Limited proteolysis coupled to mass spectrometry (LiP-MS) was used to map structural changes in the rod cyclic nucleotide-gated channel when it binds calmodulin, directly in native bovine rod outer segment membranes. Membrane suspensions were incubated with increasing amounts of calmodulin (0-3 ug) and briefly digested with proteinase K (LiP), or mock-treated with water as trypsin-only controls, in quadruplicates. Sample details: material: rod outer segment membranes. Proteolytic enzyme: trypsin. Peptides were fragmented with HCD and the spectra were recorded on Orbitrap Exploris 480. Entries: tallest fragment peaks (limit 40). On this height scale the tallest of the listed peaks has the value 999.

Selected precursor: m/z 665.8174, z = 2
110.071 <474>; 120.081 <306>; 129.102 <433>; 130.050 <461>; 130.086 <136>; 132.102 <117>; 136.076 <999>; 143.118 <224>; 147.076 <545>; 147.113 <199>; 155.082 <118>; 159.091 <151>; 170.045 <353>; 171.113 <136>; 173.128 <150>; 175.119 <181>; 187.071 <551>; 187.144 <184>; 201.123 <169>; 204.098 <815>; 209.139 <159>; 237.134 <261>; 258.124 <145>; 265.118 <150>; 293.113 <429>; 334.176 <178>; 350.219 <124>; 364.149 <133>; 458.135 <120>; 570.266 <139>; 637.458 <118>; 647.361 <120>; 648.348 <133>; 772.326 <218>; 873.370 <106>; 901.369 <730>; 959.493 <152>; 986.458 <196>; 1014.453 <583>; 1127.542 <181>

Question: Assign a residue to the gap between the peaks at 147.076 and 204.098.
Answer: Here the gap is 57.022, a match for glycine (G) with its residue mass of 57.021.

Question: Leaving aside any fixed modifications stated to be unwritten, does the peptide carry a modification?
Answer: No.

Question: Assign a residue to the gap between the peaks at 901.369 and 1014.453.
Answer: Gap: 113.084 | Match: leucine or isoleucine (L/I) | Residue mass: 113.084

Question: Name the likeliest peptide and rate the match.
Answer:
1) HVFGESDELIGQ	0.99

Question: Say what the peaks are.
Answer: y1 147.08, y2 204.10, b2 237.13, b5 570.27, b7 772.33, b8 901.37, b9 1014.45, b10 1127.54, y1-NH3 130.05, y2-NH3 187.07, a2 209.14, a8 873.37, a9 986.46, internal-IG-CO 143.12, internal-IG 171.11, immonium H 110.07, immonium F 120.08